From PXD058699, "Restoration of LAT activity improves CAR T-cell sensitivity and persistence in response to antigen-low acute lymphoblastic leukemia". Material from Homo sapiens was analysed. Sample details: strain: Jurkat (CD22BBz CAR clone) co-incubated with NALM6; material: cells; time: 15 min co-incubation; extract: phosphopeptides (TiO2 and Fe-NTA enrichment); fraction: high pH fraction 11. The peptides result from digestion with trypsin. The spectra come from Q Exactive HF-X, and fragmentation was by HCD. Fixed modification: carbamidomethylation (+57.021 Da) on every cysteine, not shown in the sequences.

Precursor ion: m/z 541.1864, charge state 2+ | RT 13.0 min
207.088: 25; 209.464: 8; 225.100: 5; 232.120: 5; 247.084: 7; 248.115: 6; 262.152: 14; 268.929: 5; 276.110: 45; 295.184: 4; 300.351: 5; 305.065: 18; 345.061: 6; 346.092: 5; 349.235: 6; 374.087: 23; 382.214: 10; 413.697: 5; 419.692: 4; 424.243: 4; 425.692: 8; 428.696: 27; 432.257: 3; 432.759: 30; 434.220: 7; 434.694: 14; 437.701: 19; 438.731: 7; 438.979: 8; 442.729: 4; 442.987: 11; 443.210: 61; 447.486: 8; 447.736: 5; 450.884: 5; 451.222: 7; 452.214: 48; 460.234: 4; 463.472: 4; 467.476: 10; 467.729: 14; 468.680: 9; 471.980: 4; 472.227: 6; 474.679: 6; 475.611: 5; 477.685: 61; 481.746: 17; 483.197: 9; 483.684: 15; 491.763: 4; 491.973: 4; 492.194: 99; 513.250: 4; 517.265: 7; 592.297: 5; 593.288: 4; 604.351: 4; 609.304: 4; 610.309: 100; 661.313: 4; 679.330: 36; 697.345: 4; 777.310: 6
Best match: S[Phospho]HS[Phospho]PMSNR[Label:13C(6)]
Probability correct: 99%
Chemical formula: C29[13C]6H60N14O19P2S; Calculated monoisotopic mass: 1080.3556 Da; Mass error: +2.4 ppm; Intensity explained: 36%; Backbone bonds with an ion: 5 of 7; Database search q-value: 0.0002; Species: Homo sapiens
Fragment ions:
610.309 → y5
492.194 → parent-H3PO4++
679.330 → y6-H3PO4
207.088 → b2-H3PO4
374.087 → b3-H3PO4
305.065 → b2
382.214 → y3
777.310 → y6
592.297 → y5-H2O
295.184 → y2
513.250 → y4
593.288 → y5-NH3